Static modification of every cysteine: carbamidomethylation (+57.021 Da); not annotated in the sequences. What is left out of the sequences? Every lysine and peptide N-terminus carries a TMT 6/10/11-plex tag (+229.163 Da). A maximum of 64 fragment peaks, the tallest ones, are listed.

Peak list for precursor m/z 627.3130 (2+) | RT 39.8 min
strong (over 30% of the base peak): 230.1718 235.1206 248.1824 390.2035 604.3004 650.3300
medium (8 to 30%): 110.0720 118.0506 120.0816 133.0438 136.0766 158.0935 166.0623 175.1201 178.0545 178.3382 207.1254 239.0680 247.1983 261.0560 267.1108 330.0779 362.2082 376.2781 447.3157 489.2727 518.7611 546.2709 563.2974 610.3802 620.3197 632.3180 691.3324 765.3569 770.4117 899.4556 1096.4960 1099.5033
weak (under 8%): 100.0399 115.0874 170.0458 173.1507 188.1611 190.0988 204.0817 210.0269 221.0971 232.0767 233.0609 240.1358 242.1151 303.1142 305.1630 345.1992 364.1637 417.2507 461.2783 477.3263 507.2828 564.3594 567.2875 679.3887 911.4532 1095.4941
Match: CVN(deam)SPGSFR (0.99)
Modified residues: deamidation on N3
Chemical formula: C50[13C]4H85N14[15N]O17S
Theoretical neutral mass: 1252.6073 Da
Mass error: +3.3 ppm
Backbone bonds with an ion: 5 of 8
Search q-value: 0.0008
Species: Homo sapiens
Measured neutral mass: 1252.611 Da
Residues the ladder does not order: P5-F8
Interpreted peaks:
  120.0816 imm F
  133.0438 imm C(cam)
  158.0935 y1-NH3
  175.1201 y1
  230.1718 whole tag
  242.1151 internal SPG
  305.1630 y2-NH3
  362.2082 a1
  390.2035 b1
  461.2783 a2
  489.2727 b2
  546.2709 y5-NH3
  563.2974 y5
  604.3004 b3
  632.3180 y6-H2O
  650.3300 y6
  691.3324 b4
  765.3569 y7

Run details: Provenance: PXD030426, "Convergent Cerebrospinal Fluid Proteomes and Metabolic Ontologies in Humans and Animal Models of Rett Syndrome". Species listed for the study: Homo sapiens and Rattus norvegicus. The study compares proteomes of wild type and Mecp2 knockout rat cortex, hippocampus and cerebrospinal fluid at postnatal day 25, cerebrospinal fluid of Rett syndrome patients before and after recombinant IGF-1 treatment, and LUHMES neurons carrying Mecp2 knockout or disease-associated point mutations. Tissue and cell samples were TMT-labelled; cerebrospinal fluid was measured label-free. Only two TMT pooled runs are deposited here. Digestion was done with trypsin. Fragment spectra were generated by HCD and measured on Orbitrap Fusion Lumos.